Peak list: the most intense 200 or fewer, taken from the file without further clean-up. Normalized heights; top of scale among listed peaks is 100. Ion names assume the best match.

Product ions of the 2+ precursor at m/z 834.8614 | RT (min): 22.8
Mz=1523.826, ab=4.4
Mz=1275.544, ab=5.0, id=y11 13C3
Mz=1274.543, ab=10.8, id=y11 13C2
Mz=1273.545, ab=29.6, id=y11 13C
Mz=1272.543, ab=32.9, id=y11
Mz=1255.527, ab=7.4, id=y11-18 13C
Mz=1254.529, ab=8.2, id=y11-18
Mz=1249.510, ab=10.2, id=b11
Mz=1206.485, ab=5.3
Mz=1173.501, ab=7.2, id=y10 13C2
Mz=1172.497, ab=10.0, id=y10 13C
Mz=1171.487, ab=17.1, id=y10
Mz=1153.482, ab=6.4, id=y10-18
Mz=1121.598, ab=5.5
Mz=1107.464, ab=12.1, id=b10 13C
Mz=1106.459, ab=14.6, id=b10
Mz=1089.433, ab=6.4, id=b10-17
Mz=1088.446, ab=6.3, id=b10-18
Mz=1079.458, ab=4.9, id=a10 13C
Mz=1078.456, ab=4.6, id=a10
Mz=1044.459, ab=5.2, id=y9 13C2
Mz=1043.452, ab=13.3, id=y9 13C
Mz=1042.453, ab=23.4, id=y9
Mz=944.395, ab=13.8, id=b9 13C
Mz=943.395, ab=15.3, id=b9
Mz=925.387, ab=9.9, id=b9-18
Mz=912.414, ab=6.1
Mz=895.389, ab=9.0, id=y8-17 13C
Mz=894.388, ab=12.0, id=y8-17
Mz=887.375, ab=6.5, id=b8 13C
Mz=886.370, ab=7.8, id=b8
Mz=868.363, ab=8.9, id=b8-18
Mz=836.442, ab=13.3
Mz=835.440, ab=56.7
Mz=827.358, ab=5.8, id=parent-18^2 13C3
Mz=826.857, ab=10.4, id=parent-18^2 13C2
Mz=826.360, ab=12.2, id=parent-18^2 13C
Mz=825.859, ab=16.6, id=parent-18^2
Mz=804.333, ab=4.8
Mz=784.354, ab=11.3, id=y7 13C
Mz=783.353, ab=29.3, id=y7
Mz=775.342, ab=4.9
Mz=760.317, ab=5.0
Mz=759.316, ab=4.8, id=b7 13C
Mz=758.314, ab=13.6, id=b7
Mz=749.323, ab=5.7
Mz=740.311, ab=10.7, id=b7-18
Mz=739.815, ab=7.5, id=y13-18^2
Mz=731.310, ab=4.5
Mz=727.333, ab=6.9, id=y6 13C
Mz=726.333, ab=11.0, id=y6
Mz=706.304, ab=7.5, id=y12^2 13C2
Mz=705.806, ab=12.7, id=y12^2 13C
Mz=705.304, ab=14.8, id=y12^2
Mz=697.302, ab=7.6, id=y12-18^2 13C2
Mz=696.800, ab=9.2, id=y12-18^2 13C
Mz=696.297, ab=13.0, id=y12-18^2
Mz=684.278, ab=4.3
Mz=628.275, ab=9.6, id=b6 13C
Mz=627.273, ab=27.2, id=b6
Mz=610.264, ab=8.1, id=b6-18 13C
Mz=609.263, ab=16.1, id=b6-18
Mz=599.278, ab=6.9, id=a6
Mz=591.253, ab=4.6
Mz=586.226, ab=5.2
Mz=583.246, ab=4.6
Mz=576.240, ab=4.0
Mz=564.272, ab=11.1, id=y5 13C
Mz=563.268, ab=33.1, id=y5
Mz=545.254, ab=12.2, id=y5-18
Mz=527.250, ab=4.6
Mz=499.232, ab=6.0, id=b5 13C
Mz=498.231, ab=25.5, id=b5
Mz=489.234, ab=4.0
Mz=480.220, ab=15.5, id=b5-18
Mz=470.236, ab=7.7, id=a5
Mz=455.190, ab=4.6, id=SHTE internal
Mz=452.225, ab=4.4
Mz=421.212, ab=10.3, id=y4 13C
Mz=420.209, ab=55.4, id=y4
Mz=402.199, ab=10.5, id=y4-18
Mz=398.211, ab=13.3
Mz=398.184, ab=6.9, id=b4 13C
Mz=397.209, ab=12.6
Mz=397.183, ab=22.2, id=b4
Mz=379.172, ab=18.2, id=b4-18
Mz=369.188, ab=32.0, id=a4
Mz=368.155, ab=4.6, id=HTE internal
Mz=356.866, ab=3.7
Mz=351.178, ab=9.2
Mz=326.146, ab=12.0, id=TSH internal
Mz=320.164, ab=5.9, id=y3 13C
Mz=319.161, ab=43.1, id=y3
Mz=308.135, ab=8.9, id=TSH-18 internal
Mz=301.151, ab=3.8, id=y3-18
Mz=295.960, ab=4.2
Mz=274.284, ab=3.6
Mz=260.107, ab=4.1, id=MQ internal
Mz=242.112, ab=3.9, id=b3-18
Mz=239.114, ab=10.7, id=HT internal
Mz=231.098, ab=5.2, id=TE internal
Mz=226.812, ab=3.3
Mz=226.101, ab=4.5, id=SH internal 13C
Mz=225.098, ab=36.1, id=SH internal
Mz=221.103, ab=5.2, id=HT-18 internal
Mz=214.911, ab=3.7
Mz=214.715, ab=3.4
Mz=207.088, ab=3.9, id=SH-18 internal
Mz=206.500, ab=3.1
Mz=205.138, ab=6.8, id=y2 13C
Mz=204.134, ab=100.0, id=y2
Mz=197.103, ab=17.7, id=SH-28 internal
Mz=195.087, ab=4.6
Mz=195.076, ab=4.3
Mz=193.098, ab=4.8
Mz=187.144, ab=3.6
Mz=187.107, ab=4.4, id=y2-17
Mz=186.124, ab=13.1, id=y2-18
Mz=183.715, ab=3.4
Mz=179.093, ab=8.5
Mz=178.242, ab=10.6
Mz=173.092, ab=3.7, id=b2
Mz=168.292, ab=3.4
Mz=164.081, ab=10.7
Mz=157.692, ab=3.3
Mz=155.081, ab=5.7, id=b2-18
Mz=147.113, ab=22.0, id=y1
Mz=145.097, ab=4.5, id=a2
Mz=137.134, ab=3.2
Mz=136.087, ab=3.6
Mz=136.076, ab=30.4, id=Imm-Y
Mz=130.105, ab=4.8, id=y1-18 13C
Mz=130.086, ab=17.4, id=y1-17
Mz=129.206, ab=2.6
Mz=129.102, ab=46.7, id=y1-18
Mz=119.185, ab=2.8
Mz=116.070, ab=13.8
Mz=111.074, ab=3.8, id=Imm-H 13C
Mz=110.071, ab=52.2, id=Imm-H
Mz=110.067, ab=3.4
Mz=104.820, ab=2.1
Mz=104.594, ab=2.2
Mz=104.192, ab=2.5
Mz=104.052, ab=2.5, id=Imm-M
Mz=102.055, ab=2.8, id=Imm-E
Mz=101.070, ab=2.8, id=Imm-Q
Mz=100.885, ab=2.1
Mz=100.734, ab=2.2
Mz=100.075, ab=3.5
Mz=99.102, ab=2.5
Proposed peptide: ATSHTEMQGYE[+14.0157]TDGK
P(correct): 90%
Elemental formula: C68H105N19O28S
Share of listed intensity explained: 81%
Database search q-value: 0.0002
Protein match: PorT family protein (CTI18_05610, A0A2G8IBC9)
Protein positions: 142-156
Species: Prevotella intermedia
Observed mass: 1667.708 Da
Residues whose order the peaks leave open: A1-T2

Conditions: The sample under study is from Prevotella intermedia ATCC 25611 = DSM 20706. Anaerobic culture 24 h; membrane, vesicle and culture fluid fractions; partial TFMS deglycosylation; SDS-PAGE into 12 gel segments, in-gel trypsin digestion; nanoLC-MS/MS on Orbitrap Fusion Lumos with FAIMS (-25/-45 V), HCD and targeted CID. Conditions of this sample: strain: ATCC 25611; medium: brain-heart infusion and tryptic soy broth with hemin, vitamin K and cysteine; time: 24 h growth. Enzyme used for proteolysis: trypsin. MS instrument: Orbitrap Fusion Lumos.